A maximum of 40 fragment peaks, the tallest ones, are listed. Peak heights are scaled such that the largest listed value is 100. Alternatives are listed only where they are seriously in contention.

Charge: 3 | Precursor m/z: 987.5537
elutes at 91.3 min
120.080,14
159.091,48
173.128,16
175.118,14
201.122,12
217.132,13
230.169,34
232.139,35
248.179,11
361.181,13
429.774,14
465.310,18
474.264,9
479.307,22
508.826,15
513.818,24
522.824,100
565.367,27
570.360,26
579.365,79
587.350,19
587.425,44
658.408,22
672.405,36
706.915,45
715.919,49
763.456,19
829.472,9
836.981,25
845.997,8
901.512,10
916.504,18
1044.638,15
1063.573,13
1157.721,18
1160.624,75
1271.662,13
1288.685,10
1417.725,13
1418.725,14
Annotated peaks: 522.82 is b6++ | 579.37 is b7++ | 1160.62 is y10 | 715.92 is b9++ | 159.09 is imm(W) | 706.92 is b9-H2O++ | 587.43 is b1 | 672.41 is b8++ | 232.14 is y2 | 230.17 is cleaved tag | 570.36 is b7-H2O++ | 836.98 is b11++ | 513.82 is b6-H2O++ | 479.31 is b5++ | 763.46 is b10-H2O++ | 587.35 is y5 | 916.50 is y8 | 1157.72 is b7 | 173.13 is internal SL-CO | 1044.64 is b6 | 175.12 is y1 | 429.77 is b4++ | 1418.73 is y12 13C | 120.08 is imm(F) | 1417.73 is y12 | 361.18 is y3 | 1271.66 is y11-NH3 | 1063.57 is y9 | 201.12 is internal SL | 1288.69 is y11 | 829.47 is y7 | 474.26 is y4
Rank 1: [+229.1629]-K[+229.1629]PSSVSLWSLEQPFSIELIEGR
Estimated confidence: 99%
Formula: C130[13C]8H220N30[15N]2O39
Error: -1.1 ppm
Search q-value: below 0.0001
Neutral mass: 2959.639 Da
Order not shown by the fragments: P2-S4, I16-E17

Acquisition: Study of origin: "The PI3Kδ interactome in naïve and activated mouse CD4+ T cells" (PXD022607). Sample origin: Mus musculus. Recorded for this sample: material: CD4+ T cell blasts; extract: streptavidin affinity purification; mixed: p110δ-AviTag vs control pull-down, unstimulated vs TCR-stimulated. The peptides result from digestion with trypsin. Instrument: Q Exactive Plus, HCD.